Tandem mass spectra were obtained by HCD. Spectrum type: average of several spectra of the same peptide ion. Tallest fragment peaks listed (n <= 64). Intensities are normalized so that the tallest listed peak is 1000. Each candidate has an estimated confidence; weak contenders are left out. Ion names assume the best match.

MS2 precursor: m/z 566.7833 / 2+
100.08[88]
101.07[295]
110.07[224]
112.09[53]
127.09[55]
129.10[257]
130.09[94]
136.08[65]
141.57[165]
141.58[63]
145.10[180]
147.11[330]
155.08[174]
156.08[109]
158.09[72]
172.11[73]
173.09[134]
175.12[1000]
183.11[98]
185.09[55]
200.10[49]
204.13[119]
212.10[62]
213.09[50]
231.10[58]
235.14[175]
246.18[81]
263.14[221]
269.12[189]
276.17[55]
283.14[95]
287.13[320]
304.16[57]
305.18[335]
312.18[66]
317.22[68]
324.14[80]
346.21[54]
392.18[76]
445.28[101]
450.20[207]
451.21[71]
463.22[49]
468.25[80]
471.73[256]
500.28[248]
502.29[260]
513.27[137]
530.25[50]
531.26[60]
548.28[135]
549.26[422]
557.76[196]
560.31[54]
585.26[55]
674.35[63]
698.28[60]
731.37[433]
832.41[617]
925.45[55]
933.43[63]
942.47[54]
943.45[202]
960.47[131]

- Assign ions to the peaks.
  832.41 = y_8; 731.37 = y_7; 147.11 = y_1; 287.13 = int(QTG); 101.07 = Q immonium; 129.10 = y_1-H2O; 471.73 = y_9-H2O^2+; 943.45 = y_9-NH3; 269.12 = int(QTG-H2O); 145.10 = a_2; 155.08 = b_2-H2O; 173.09 = b_2; 960.47 = y_9; 445.28 = y_4; 283.14 = b_3-H2O; 130.09 = y_1-NH3; 246.18 = y_2; 317.22 = y_3; 674.35 = y_6; 531.26 = y_10^2+; 560.31 = y_5; 942.47 = y_9-H2O

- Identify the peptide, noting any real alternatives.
  ATQTGNDQAVK, 0.99

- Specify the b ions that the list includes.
  b2.